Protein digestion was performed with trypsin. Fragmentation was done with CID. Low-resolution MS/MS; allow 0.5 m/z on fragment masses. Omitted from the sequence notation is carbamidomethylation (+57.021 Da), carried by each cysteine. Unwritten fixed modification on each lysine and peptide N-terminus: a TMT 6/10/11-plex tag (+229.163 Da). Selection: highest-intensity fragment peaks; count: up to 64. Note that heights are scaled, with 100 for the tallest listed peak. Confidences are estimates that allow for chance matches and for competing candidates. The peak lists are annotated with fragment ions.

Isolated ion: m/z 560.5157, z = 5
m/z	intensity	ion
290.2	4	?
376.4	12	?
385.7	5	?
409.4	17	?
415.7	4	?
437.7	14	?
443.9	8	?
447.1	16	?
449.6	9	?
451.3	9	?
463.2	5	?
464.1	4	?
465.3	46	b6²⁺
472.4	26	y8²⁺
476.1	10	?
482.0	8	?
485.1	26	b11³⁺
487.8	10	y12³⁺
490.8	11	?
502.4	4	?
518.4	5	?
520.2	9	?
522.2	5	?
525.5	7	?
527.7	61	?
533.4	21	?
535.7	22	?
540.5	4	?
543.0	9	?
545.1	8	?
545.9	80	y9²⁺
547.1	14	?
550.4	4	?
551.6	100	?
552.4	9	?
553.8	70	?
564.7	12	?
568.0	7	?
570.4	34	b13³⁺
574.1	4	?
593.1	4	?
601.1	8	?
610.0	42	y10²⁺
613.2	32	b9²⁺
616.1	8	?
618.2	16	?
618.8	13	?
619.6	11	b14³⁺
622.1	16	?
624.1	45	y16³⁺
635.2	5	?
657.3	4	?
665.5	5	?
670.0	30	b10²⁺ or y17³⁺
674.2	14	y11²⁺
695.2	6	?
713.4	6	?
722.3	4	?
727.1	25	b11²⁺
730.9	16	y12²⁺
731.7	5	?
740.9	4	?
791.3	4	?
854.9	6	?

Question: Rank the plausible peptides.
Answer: LLAHQHPQAINQQFLNHPPIPR - fairly confident

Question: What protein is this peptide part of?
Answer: DNA-binding protein SATB2 (Satb2, Q8VI24), residues 326 to 347.

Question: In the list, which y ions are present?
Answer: y8, y9, y10, y11, y12 and y16.